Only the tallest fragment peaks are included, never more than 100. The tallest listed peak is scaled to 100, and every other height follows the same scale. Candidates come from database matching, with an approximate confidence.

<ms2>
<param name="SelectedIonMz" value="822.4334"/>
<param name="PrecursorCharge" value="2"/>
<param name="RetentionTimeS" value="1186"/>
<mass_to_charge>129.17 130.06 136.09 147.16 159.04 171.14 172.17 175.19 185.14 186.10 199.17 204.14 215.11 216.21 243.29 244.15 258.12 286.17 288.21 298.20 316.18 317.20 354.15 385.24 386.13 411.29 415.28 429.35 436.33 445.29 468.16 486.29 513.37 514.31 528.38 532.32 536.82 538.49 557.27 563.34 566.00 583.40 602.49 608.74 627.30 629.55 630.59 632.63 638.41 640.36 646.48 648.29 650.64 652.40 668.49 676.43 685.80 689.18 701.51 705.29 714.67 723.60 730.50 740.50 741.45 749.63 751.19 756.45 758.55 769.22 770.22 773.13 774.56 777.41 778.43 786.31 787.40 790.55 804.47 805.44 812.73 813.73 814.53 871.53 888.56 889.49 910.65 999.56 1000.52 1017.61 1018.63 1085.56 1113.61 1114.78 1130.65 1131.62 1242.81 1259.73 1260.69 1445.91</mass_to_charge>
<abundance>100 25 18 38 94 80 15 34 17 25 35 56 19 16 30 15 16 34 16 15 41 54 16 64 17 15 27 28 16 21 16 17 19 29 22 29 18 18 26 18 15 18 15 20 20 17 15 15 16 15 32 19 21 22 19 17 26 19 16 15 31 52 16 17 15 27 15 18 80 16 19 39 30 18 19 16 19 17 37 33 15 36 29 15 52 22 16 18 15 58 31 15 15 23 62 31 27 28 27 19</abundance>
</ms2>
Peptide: VVE(cam)ELENKNSQLGK [highly likely]
Modifications: carbamidomethylation on E3; Elemental formula: C69H118N20O26; Monoisotopic mass: 1642.8526 Da; Explained intensity: 44%; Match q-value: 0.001; Precursor neutral mass: 1642.852 Da; Residues the ladder does not order: none
Labelled peaks:
- 129.17: y1-H2O
- 147.16: y1
- 171.14: a2
- 186.10: y2-H2O
- 199.17: b2
- 204.14: y2
- 317.20: y3
- 385.24: b3
- 386.13: b3 M+1
- 445.29: y4
- 486.29: a4
- 514.31: b4
- 532.32: y5
- 566.00: y10^2
- 627.30: b5
- 646.48: y6
- 723.60: y12^2
- 756.45: b6
- 773.13: y13^2
- 774.56: y7
- 813.73: precursor-H2O^2
- 871.53: y8-NH3
- 888.56: y8
- 889.49: y8 M+1
- 999.56: y9-H2O
- 1017.61: y9
- 1018.63: y9 M+1
- 1113.61: y10-NH3
- 1130.65: y10
- 1131.62: y10 M+1
- 1259.73: y11
- 1260.69: y11 M+1

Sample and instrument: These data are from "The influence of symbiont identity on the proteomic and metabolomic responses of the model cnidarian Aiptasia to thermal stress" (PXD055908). Taxonomy: Exaiptasia diaphana. The sample: material: host tissue fraction (symbionts removed). Proteins were subjected to digestion with trypsin. Acquired on Orbitrap Fusion Lumos with HCD. The fragment scans are low resolution (about ±0.5 m/z).